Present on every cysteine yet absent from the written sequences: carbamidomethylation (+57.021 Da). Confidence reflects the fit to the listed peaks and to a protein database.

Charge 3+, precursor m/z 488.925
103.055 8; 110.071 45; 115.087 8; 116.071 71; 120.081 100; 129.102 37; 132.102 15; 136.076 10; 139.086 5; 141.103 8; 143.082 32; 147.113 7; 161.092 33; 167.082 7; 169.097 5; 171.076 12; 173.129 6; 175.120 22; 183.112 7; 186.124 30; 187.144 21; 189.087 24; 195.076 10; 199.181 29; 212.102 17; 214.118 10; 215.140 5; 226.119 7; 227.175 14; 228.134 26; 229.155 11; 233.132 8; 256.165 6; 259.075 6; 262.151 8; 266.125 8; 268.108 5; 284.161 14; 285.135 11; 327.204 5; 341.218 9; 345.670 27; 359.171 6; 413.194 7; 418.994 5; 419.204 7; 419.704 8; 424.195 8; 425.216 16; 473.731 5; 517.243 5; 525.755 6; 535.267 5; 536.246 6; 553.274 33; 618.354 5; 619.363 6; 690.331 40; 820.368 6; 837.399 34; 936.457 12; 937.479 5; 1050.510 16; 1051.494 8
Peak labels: 110.07 [H immonium]; 120.08 [F immonium]; 136.08 [Y immonium]; 161.09 [a2]; 171.08 [b2-H2O]; 175.12 [y1]; 186.12 [int NV-CO]; 187.14 [int TI-CO]; 189.09 [b2]; 199.18 [int II-CO]; 214.12 [int NV]; 215.14 [int TI]; 227.18 [int II]; 228.13 [int IN]; 262.15 [y2]; 266.13 [int HQ]; 284.16 [b3-H2O]; 285.14 [int FH]; 327.20 [int INV]; 341.22 [int IIN]; 345.67 [y5²⁺]; 413.19 [int FHQ]; 419.20 [y6²⁺]; 425.22 [y3]; 517.24 [y8-NH3²⁺]; 525.76 [y8²⁺]; 535.27 [y4-H2O]; 536.25 [y4-NH3]; 553.27 [y4]; 690.33 [y5]; 820.37 [y6-NH3]; 837.40 [y6]; 1050.51 [y8]
Best match: STIINVFHQYSR
Estimated probability: 0.99
PTMs: none; Monoisotopic mass: 1463.7521 Da; Intensity explained: 64%; Bond coverage: 8 of 11; Protein match: Protein S100-A9 (S100a9, P50116); Observed mass: 1463.753 Da

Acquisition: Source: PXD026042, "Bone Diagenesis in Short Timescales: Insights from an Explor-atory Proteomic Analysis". The analysed material came from Rattus rattus. Conditions of this sample: material: limb bone; extract: acid-insoluble guanidine hydrochloride extract. The proteins were cleaved with trypsin. MS/MS acquired on Q Exactive HF.